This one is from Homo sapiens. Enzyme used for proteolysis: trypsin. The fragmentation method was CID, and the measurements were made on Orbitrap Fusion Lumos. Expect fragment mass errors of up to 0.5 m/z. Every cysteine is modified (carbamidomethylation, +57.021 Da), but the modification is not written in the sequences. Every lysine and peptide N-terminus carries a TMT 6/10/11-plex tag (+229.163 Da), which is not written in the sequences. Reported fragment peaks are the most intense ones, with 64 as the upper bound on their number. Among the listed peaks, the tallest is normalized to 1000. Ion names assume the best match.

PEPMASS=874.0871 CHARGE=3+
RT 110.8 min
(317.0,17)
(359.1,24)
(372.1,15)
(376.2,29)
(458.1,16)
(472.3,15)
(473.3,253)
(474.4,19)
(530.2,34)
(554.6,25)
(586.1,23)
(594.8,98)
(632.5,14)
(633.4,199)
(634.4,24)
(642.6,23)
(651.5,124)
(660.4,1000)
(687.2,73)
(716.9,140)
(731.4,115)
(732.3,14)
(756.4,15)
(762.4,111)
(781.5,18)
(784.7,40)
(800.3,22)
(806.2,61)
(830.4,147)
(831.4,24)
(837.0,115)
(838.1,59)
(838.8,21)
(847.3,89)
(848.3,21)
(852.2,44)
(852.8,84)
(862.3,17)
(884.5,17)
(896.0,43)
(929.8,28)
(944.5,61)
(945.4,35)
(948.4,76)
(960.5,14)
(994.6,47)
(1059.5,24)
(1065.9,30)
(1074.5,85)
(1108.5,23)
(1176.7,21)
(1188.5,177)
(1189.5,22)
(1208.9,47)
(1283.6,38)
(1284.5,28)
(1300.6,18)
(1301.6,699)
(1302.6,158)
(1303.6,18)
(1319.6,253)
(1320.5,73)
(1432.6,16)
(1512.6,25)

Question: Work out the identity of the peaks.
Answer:
359.1 → b1
376.2 → y1
473.3 → y2
474.4 → y2 iso1
594.8 → b9++
633.4 → y3
634.4 → y3 iso1
651.5 → b10++
660.4 → y8++
716.9 → y9++
731.4 → b5
732.3 → b5 iso1
762.4 → y4
830.4 → b6
831.4 → b6 iso1
837.0 → b13++
838.8 → y11++
896.0 → y12++
929.8 → b14++
944.5 → b7
948.4 → y5
994.6 → b15++
1059.5 → b8
1074.5 → b16++
1108.5 → y6
1188.5 → b9
1189.5 → b9 iso1
1283.6 → b10-H2O
1284.5 → b10-H2O iso1
1301.6 → b10
1319.6 → y8
1320.5 → y8 iso1
1432.6 → y9
1512.6 → b12

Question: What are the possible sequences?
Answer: ESEGVVNDELPNCWECPK [99%]

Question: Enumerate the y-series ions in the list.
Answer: y1, y2, y3, y4, y5, y6, y8, y9, y11 and y12.

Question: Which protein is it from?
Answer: Lysine-specific demethylase 2B (KDM2B, Q8NHM5), residues 704 to 721.

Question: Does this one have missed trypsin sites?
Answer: No missed cleavages.